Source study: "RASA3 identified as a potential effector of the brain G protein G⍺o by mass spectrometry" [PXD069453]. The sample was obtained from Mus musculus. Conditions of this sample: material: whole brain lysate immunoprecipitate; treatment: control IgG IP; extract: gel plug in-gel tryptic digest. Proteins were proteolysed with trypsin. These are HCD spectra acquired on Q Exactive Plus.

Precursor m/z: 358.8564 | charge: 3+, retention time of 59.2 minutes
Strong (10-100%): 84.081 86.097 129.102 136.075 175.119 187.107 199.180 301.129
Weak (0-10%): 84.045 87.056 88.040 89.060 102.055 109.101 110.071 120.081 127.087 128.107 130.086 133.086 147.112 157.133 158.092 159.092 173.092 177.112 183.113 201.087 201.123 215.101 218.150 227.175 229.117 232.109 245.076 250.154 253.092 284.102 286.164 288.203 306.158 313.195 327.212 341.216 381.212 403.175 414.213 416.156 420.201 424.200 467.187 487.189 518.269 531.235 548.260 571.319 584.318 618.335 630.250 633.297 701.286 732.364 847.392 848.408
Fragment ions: 175.119 y1 +R | 306.158 y2 +M | 420.201 y3 +N | 548.260 y5 +GA | 301.129 b2 +YH | 414.213 b3 +I | 584.318 b5 +IG | 158.092 y1-NH3 | 403.175 y3-NH3 | 531.235 y5-NH3 | 199.180 II-CO internal | 227.175 II internal | 86.097 Imm-L/I | 87.056 Imm-N | 110.071 Imm-H | 136.075 Imm-Y
ID: YHIIGANMR
Match probability: 99%
Mods: none
Chemical formula: C47H75N15O12S
Calculated monoisotopic mass: 1073.5440 Da
Matched intensity: 49%
Cleavages seen: 7 of 8
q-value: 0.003
Protein match: Unconventional myosin-Vb (Myo5b, P21271)
Residues the ladder does not order: Y1-H2